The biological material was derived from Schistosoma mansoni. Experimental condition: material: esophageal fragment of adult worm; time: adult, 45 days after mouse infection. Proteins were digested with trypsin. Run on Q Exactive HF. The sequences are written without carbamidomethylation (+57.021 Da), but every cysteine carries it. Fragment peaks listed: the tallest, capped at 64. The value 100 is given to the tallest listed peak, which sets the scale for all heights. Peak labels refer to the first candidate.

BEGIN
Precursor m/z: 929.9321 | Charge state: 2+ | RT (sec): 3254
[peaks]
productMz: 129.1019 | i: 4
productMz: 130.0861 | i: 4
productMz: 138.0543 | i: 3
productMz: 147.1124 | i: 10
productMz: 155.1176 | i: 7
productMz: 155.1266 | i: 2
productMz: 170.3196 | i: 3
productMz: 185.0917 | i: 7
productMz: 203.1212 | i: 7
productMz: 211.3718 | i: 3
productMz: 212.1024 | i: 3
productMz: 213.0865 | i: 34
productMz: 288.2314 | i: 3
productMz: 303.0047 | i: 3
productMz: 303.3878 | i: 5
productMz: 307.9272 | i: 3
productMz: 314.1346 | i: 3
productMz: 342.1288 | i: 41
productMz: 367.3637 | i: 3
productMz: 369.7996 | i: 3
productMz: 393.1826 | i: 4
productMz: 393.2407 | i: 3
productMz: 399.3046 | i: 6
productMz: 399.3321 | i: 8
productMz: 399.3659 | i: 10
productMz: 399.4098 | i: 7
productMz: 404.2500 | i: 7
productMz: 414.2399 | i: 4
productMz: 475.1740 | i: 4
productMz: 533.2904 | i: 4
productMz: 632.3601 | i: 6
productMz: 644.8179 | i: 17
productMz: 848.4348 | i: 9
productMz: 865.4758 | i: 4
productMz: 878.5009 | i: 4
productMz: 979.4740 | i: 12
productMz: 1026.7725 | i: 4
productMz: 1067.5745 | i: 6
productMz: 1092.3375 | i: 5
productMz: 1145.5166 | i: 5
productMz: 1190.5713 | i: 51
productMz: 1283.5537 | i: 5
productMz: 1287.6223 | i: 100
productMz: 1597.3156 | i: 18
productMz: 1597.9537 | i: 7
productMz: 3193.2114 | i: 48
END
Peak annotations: 147.1124 y1+, 404.2500 y4+, 533.2904 y5+, 632.3601 y6+, 848.4348 y8+, 979.4740 y9+, 1190.5713 y11+, 1287.6223 y12+, 129.1019 y1-H2O+, 130.0861 y1-NH3+, 203.1212 a2+, 185.0917 internal-PD-CO, 212.1024 internal-PN, 213.0865 internal-PD, 342.1288 internal-PDE
Best match: VMPDEPPNMTDVEGSIK
Conf.: 99%
Close rivals: none in contention
PTMs: none
Chemical formula: C78H127N19O29S2
Theoretical neutral mass: 1857.8489 Da
Precursor error: +0.4 ppm
Explained intensity: 59%
Backbone bonds with an ion: 8 of 16
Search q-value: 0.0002
Order taken from the database: V1-E5, P7-N8, T10-D11, G14-I16